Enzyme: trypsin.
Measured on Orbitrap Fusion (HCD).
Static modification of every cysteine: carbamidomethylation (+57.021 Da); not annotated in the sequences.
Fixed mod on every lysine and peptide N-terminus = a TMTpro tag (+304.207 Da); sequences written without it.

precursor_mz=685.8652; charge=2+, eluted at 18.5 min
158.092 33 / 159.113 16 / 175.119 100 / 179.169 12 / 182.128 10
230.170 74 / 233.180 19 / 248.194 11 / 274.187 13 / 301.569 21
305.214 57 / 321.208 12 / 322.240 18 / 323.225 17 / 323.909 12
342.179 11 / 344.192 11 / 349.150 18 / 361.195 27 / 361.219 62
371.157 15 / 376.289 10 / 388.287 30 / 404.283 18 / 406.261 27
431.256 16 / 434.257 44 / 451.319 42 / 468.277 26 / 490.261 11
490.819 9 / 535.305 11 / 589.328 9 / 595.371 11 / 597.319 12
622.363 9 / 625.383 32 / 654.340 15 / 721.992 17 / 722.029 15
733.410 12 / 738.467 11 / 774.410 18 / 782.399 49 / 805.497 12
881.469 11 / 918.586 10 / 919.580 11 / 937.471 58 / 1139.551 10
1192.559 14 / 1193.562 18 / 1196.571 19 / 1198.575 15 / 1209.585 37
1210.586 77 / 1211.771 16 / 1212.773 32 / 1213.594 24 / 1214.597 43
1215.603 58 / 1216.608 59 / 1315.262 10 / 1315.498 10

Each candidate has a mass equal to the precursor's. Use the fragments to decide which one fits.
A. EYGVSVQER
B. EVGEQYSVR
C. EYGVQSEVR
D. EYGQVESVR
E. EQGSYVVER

D - EYGQVESVR. Matched ions (b and y): 6 for A, 5 for B, 9 for C, 12 for D and 3 for E.

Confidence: 99%
Fragment assignments:
175.12 → y1
274.19 → y2
361.22 → y3
490.26 → y4
589.33 → y5
774.41 → y7
937.47 → y8
434.26 → b1
597.32 → b2
654.34 → b3
782.40 → b4
881.47 → b5
158.09 → y1-NH3
344.19 → y3-NH3
406.26 → a1
349.15 → internal-YGQ
305.21 → intact tag